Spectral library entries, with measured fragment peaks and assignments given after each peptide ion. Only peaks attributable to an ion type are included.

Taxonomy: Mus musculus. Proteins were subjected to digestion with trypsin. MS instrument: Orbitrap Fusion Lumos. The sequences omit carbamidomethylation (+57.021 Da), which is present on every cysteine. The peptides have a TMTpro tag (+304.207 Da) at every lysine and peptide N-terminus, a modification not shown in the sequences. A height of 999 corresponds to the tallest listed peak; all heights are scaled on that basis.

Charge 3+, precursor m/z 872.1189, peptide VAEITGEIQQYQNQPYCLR
    [101.072] 302 "Q immonium"
    [102.055] 249 "E immonium"
    [136.076] 462 "Y immonium"
    [175.119] 261 "y1"
    [226.120] 114 "int QP"
    [242.151] 173 "int IQ"
    [288.120] 134 "int TGE"
    [288.205] 168 "y2"
    [305.216] 218 "cleaved tag"
    [376.288] 97 "a1"
    [404.285] 293 "b1"
    [448.239] 159 "y3"
    [475.321] 215 "b2"
    [604.365] 898 "b3"
    [689.454] 106 "a4"
    [691.328] 177 "y5-NH3"
    [708.349] 999 "y5"
    [717.444] 638 "b4"
    [818.496] 298 "b5"
    [836.415] 144 "y6"
    [875.517] 182 "b6"
    [950.454] 370 "y7"
    [1004.565] 905 "b7"
    [1078.525] 227 "y8"
    [1117.643] 173 "b8"
    [1241.591] 271 "y9"
    [1369.653] 178 "y10"
Match confidence: secure, 99%